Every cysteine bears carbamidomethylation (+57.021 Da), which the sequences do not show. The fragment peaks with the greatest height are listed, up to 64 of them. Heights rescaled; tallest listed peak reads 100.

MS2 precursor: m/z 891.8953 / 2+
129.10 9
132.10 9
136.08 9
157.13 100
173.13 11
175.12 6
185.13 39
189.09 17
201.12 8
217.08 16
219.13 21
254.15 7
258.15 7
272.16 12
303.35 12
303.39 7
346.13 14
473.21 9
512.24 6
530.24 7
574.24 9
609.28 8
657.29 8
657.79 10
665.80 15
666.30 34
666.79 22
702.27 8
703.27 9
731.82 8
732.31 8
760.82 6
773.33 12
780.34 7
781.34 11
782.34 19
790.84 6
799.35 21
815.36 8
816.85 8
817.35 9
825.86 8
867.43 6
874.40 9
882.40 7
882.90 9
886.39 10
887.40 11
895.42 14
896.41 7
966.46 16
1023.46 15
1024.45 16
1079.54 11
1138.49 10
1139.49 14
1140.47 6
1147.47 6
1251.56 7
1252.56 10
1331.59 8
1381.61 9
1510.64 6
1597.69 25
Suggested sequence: AISEELDHALNDMTSI, carrying an aluminium ion in place of three protons (+23.958 Da) at an undetermined site
Match probability: 0.90
Precursor neutral mass: 1781.776 Da
Fragment ions:
- 132.10: y1
- 157.13: a2
- 185.13: b2
- 201.12: y2-H2O
- 219.13: y2
- 254.15: b3-H2O
- 272.16: b3
- 346.13: int(SEE)
- 512.24: b5-H2O
- 530.24: b5
- 657.79: b12-H2O++
- 666.79: b12++
- 732.31: b13++
- 790.84: y14-H2O++
- 817.35: y7
- 867.43: a8
- 882.90: precursor-H2O++
- 895.42: b8
- 966.46: b9
- 1079.54: b10
- 1140.47: y10

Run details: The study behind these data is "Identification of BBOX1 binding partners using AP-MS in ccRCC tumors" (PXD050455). Taxonomy: Homo sapiens. Recorded for this sample: material: cell-derived xenograft tumor; extract: HA-agarose immunoprecipitate, tryptic digest. Digestion protease: trypsin. Fragmentation: HCD; instrument: Q Exactive HF.